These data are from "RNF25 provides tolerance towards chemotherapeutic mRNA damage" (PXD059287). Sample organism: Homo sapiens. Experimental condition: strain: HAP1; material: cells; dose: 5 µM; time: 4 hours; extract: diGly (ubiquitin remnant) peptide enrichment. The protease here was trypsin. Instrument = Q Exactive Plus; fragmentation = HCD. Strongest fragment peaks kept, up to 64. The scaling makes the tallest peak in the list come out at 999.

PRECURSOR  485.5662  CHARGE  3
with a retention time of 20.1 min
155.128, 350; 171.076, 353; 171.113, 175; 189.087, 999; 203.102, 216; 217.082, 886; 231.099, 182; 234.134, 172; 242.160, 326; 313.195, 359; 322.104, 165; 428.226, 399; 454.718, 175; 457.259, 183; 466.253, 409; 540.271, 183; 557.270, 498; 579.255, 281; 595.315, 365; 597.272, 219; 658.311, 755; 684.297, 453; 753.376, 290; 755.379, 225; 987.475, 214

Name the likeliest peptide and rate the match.
SEDK(+8.01)ESLTEDASK(+8.01) [0.99]

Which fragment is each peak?
155.128 (y1), 189.087 (a2), 203.102 (int. TE-CO), 217.082 (b2), 231.099 (int. TE), 242.160 (y2), 313.195 (y3), 428.226 (y4), 557.270 (y5), 579.255 (b5-H2O), 597.272 (b5), 658.311 (y6), 684.297 (b6), 753.376 (y7-H2O), 987.475 (y9)

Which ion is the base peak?
The ion observed at m/z 189.087 is a2. It represents the first 2 residues (SE), charge 1+, minus CO.

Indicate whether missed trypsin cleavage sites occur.
Count: 0.

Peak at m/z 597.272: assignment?
The m/z 597.272 peak is b5, meaning the first 5 residues (SEDKE), charge 1+.

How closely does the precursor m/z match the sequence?
The deviation from the calculated m/z of 485.5658 is +0.9 ppm.